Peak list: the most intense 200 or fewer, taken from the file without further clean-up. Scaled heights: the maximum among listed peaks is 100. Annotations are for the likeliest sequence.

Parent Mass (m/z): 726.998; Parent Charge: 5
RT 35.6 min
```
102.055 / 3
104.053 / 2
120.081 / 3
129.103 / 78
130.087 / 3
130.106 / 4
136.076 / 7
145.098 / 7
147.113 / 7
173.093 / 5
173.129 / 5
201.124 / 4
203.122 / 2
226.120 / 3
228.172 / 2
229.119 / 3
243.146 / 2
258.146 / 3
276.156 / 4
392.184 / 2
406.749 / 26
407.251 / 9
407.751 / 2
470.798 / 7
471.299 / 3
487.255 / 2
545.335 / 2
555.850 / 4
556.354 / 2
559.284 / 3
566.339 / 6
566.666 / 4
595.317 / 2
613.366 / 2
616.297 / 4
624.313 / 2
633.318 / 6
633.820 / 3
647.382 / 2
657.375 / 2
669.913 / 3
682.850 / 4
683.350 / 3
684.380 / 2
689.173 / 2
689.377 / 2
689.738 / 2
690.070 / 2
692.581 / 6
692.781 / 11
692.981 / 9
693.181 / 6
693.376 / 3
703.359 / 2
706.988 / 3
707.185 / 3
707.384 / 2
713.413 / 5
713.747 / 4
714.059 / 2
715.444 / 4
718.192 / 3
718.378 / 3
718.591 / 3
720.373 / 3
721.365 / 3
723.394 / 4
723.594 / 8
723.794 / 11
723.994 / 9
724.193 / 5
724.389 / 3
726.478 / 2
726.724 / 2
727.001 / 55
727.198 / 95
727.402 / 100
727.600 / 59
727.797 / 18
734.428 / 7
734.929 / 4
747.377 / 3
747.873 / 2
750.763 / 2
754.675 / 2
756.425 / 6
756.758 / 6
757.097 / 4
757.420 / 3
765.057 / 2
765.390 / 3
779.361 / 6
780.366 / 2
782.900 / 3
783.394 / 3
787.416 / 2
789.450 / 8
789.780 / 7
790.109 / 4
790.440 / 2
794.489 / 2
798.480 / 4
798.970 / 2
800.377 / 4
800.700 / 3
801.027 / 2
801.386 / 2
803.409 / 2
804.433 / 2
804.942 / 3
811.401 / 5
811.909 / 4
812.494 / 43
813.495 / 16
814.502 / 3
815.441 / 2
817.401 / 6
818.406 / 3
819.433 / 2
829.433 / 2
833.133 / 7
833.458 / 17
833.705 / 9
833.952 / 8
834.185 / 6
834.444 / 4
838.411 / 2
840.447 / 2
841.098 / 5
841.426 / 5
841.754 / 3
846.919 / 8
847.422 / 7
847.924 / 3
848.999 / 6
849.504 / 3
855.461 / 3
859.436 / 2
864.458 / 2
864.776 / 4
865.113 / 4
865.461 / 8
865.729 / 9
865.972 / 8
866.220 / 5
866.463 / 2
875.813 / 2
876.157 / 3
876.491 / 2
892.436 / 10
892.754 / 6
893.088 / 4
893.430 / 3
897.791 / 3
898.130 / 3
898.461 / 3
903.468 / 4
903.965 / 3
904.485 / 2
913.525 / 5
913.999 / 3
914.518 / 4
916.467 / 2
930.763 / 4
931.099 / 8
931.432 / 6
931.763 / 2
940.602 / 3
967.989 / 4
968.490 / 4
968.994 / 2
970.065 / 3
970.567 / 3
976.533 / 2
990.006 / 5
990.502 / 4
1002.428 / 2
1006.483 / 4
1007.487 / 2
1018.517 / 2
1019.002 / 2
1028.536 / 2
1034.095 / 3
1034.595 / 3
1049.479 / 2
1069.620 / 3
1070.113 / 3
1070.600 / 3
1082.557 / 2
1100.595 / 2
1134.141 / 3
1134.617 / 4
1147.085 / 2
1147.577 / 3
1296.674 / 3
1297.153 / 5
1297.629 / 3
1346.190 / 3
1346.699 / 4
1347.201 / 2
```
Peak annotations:
y1 +K: 147.113
y2 +E: 276.156
y5 +GLV: 545.335
y7 +GL: 715.444
y8 +P: 812.494
y8²⁺: 406.749
y9 +K: 940.602
y9²⁺: 470.798
y11²⁺ +AV: 555.850
y12²⁺ +D: 613.366
y13²⁺ +I: 669.913
y14²⁺ +E: 734.428
y15²⁺ +K: 798.480
y16²⁺ +T: 848.999
y16³⁺: 566.339
y17²⁺ +E: 913.525
y18²⁺ +L: 970.065
y20²⁺ +GA: 1034.095
y20³⁺: 689.738
y21²⁺ +A: 1069.620
y21³⁺: 713.413
y22²⁺ +E: 1134.141
y22³⁺: 756.425
y23³⁺ +V: 789.450
y24³⁺ +M: 833.133
y25³⁺ +K: 875.813
y32⁵⁺: 692.581
b2 +TA: 173.093
b5 +KGE: 487.255
b6 +E: 616.297
b7 +Y: 779.361
b8 +L: 892.436
b9 +N: 1006.483
b11²⁺ +KM: 633.318
b12²⁺ +V: 682.850
b13²⁺ +E: 747.377
b14²⁺ +A: 782.900
b15²⁺ +G: 811.401
b16²⁺ +A: 846.919
b17²⁺ +L: 903.468
b18²⁺ +E: 967.989
b19²⁺ +T: 1018.517
b20²⁺ +K: 1082.557
b21²⁺ +E: 1147.085
b21³⁺: 765.057
b23³⁺ +ID: 841.098
b24²⁺ +A: 1296.674
b24³⁺: 864.776
b25²⁺ +V: 1346.190
b25³⁺: 897.791
y1-H2O: 129.103
y1-NH3: 130.087
y2-H2O: 258.146
y8-H2O: 794.489
b10-NH3²⁺: 559.284
b11-H2O²⁺: 624.313
b16-NH3²⁺: 838.411
a2: 145.098
a8: 864.458
precursor-H2O⁵⁺: 723.394
precursor-NH3⁵⁺: 723.594
precursor⁵⁺: 727.001
VE-CO internal: 201.124
VK internal: 228.172
VE internal: 229.119
NK internal: 243.146
E immonium: 102.055
M immonium: 104.053
Y immonium: 136.076
y1-H2O+i: 130.106
y8²⁺+i: 407.251
y8²⁺+2i: 407.751
y9²⁺+i: 471.299
y11²⁺+i: 556.354
b11²⁺+i: 633.820
b12²⁺+i: 683.350
y20³⁺+i: 690.070
y32⁵⁺+i: 692.781
y32⁵⁺+2i: 692.981
y32⁵⁺+3i: 693.181
y21³⁺+i: 713.747
precursor-NH3⁵⁺+i: 723.794
precursor-NH3⁵⁺+2i: 723.994
precursor-NH3⁵⁺+3i: 724.193
precursor⁵⁺+i: 727.198
precursor⁵⁺+2i: 727.402
precursor⁵⁺+3i: 727.600
y14²⁺+i: 734.929
b13²⁺+i: 747.873
y22³⁺+i: 756.758
y22³⁺+2i: 757.097
b21³⁺+i: 765.390
b7+i: 780.366
y23³⁺+i: 789.780
y23³⁺+2i: 790.109
y23³⁺+3i: 790.440
b15²⁺+i: 811.909
y8+i: 813.495
y8+2i: 814.502
b23³⁺+i: 841.426
b23³⁺+2i: 841.754
b16²⁺+i: 847.422
b16²⁺+2i: 847.924
y16²⁺+i: 849.504
b24³⁺+i: 865.113
b25³⁺+i: 898.130
b25³⁺+2i: 898.461
b17²⁺+i: 903.965
b18²⁺+i: 968.490
b18²⁺+2i: 968.994
y18²⁺+i: 970.567
b9+i: 1007.487
y20²⁺+i: 1034.595
y21²⁺+i: 1070.113
b25²⁺+i: 1346.699
b25²⁺+2i: 1347.201
Plausible peptides:
  TAKGEEYLNKMVEAGALETKEIDAVKPGLGLVEK | 0.99
Theoretical neutral mass: 3629.9226 Da
Explained intensity: 75%
Backbone bonds with an ion: 27 of 33
Organism: Methanococcus maripaludis

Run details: The study's record names Nitratidesulfovibrio vulgaris str. Hildenborough and Methanococcus maripaludis S2. Recorded for this sample: material: whole cells; medium: CCMA medium, anaerobic, 37 °C; time: stationary phase. Digestion enzyme: trypsin. Which instrument and fragmentation? Orbitrap Exploris 480 and HCD.